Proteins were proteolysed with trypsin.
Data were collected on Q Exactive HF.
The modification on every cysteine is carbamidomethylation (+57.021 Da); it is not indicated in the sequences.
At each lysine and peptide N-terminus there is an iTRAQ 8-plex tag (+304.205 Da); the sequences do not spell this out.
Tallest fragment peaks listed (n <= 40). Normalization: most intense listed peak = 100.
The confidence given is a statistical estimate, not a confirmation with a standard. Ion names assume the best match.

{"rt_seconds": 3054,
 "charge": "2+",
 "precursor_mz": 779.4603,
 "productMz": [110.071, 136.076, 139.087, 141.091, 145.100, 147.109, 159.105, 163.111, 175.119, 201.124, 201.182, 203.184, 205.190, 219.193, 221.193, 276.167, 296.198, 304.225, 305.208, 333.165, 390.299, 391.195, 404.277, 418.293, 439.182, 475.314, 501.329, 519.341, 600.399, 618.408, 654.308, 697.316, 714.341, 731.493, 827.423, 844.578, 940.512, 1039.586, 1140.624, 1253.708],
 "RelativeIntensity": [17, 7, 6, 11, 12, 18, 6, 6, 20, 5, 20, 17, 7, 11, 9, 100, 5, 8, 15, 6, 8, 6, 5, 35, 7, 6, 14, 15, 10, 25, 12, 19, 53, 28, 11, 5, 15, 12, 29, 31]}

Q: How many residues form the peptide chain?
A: Its length is 11 residues.

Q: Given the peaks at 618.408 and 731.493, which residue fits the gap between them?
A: The gap amounts to 113.085; the matching residue is leucine or isoleucine (L/I) at residue mass 113.084.

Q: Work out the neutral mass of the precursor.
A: The expression (m/z − 1.00728) × 2 evaluates to 1556.906 Da.

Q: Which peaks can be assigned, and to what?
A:
- y1, 175.119
- y2, 276.167
- y3, 391.195
- y6, 714.341
- y7, 827.423
- y8, 940.512
- y9, 1039.586
- y10, 1140.624
- b1, 418.293
- b2, 519.341
- b3, 618.408
- b4, 731.493
- b5, 844.578
- y6-NH3, 697.316
- b2-H2O, 501.329
- b3-H2O, 600.399
- a1, 390.299
- int TV, 201.124
- int PPED, 439.182

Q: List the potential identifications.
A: LTVLIPPEDTR 99%

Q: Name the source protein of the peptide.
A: Kin of IRRE-like protein 1 (KIRREL1, A0A452FJ55), residues 149 to 159; number of other genes with the same peptide: 4.

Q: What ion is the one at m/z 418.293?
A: mz=418.293; ion=b1; description=the first residue (L), charge 1+

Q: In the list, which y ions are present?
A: y1, y2, y3, y6, y7, y8, y9 and y10.